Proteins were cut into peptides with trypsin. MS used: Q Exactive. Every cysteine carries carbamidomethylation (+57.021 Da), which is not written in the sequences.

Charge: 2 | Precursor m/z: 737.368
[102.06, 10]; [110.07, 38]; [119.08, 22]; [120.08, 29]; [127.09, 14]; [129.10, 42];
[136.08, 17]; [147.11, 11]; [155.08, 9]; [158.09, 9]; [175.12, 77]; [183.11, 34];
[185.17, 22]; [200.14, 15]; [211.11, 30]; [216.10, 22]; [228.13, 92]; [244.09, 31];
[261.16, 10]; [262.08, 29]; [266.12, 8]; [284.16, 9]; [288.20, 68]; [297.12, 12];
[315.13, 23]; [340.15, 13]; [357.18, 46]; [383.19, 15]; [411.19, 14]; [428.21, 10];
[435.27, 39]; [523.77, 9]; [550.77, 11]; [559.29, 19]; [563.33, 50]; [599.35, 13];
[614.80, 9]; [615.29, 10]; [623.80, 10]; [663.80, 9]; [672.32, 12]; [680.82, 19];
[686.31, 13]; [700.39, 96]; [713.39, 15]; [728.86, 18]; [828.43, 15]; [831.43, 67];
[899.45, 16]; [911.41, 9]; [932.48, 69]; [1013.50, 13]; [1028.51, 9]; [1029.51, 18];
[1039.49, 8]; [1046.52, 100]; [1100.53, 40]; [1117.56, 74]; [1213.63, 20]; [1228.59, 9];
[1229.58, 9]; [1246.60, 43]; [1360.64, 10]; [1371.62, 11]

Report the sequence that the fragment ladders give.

The precursor m/z of 737.368 at charge 2+ translates to a neutral mass of 1472.721 Da.

Reading from the C-terminal end, the y series starts at water plus a proton (19.018):
y1 175.12: +156.10 = R
y2 288.20: +113.08 = L/I
y3 435.27: +147.07 = F
y4 563.33: +128.06 = Q
y5 700.39: +137.06 = H
y6 831.43: +131.04 = M
y7 932.48: +101.05 = T
y8 1046.52: +114.04 = N
y9 1117.56: +71.04 = A
y10 1246.60: +129.04 = E
y11 1360.64: +114.04 = N
From the last y ion to the intact peptide (MH+): 113.09 = L/I

Stepping through the b ions from the N-terminus, beginning from a proton (1.007):
b2 228.13: +227.12 = a gap (could be A + R, or L/I + N, or Q + V, in either order)
b3 357.18: +129.05 = E
b4 428.21: +71.03 = A
b 911.41: +483.20 = residues left unassigned

The peptide comes out as LNEANTMHQFLR, calculated mass 1472.719 Da. Telling L from I takes more than these masses.

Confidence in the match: 0.99
Fragment matches: imm E 102.06; imm H 110.07; imm F 120.08; y1-NH3 158.09; y1 175.12; a2 200.14; b2-NH3 211.11; internal-NT 216.10; b2 228.13; internal-NE 244.09; internal-HQ 266.12; y2 288.20; internal-NEA-H2O 297.12; internal-NEA 315.13; b3-NH3 340.15; b3 357.18; b4-NH3 411.19; b4 428.21; y3 435.27; y8++ 523.77; y9-NH3++ 550.77; y9++ 559.29; y4 563.33; y10-H2O++ 614.80; y10-NH3++ 615.29; y10++ 623.80; y11-NH3++ 672.32; y11++ 680.82; y5 700.39; prec-NH3++ 728.86; y6 831.43; b8 911.41; y7 932.48; y8-H2O 1028.51; y8 1046.52; y9-NH3 1100.53; y9 1117.56; y10-H2O 1228.59; y10-NH3 1229.58; y10 1246.60; y11 1360.64